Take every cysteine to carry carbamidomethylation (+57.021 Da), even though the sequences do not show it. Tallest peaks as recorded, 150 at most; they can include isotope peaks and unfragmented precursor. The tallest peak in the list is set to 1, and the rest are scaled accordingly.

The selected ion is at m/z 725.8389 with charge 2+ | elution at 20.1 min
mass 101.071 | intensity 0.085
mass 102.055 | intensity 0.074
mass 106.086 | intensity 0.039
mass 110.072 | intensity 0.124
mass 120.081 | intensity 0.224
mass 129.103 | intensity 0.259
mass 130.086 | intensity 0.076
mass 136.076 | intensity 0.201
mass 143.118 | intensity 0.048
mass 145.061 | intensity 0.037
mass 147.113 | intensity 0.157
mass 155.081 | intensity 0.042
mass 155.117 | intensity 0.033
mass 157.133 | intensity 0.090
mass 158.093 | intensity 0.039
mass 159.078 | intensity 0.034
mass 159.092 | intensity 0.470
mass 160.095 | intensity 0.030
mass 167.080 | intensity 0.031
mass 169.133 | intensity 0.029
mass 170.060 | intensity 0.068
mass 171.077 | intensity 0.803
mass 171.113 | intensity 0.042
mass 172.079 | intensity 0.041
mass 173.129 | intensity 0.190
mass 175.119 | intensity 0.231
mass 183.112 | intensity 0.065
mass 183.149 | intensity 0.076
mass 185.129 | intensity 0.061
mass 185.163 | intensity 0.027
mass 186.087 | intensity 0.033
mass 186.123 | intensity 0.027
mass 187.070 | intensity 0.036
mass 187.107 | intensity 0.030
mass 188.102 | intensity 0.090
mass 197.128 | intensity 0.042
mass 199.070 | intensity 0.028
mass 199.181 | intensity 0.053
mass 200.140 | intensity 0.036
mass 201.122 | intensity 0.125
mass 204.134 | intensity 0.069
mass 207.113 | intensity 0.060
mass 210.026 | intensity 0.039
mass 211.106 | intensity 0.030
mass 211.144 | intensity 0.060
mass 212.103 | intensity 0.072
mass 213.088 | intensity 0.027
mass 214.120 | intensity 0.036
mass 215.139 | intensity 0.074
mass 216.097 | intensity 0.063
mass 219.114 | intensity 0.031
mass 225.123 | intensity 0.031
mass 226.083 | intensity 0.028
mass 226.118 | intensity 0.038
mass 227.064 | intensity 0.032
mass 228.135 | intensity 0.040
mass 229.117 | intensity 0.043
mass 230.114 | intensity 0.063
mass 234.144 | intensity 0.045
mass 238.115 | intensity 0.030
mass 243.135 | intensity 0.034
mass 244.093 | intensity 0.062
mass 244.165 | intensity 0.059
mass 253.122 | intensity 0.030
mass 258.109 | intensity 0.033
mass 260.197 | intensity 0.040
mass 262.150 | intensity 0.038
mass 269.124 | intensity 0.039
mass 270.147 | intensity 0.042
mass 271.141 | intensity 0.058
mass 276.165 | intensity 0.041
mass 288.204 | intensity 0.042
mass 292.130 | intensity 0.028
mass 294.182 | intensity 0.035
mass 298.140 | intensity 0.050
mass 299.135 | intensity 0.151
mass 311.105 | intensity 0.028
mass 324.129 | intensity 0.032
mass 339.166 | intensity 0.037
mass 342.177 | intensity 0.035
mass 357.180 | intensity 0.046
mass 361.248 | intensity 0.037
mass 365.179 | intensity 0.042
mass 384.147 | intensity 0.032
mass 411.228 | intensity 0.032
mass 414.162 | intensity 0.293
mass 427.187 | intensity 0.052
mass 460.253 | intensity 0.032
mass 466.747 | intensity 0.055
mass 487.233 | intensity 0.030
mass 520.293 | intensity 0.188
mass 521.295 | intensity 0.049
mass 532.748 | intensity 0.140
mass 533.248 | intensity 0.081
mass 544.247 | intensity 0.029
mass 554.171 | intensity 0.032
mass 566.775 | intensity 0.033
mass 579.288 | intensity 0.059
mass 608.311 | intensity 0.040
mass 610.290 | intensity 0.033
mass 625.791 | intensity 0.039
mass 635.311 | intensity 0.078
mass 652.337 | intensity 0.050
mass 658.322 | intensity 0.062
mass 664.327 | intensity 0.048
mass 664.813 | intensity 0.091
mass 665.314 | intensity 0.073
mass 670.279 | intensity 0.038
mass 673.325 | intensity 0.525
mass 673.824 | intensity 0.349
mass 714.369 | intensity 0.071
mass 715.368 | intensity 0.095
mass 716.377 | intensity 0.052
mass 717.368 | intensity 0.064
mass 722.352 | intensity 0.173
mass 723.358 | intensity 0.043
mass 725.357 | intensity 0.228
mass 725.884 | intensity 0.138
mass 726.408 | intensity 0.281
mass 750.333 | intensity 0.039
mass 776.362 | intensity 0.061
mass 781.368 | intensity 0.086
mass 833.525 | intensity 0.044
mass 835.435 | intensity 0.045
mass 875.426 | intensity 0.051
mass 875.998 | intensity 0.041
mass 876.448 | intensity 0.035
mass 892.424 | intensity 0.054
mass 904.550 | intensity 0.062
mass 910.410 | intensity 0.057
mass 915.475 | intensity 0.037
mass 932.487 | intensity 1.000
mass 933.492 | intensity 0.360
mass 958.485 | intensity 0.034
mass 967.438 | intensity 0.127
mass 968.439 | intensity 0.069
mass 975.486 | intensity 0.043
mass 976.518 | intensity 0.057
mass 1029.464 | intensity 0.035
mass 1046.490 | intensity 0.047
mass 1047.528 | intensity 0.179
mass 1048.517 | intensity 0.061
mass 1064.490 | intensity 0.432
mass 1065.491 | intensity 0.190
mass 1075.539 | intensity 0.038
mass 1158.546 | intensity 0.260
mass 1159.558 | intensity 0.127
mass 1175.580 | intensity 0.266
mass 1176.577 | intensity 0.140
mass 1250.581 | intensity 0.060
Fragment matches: 147.113 y1 | 294.182 y2 | 652.337 y5 | 781.368 y6 | 910.410 y7 | 967.438 y8 | 1064.490 y9 | 532.748 y9(2+) | 1250.581 y10 | 625.791 y10(2+) | 201.122 b2 | 129.103 y1-H2O | 130.086 y1-NH3 | 635.311 y5-NH3 | 1046.490 y9-H2O | 183.112 b2-H2O | 173.129 a2 | 101.071 imm. Q | 102.055 imm. E | 120.081 imm. F | 159.092 imm. W | 160.095 imm. W iso1 | 533.248 y9(2+) iso1 | 968.439 y8 iso1 | 1065.491 y9 iso1
Putative peptide: TVWPGEEEQTFK
Confidence: 90%
Molecular formula: C66H95N15O22
Theoretical neutral mass: 1449.6776 Da
Mass error: -9.9 ppm
Order not fixed by the main ion series: T1-V2, E8-T10

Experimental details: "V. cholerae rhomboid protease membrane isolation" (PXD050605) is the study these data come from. The sample is from Vibrio cholerae O1 biovar El Tor str. N16961. Experimental condition: strain: N16961; material: membrane fraction; fraction: gel band 10. Protease for the digest: trypsin. Spectra from Orbitrap Fusion Lumos.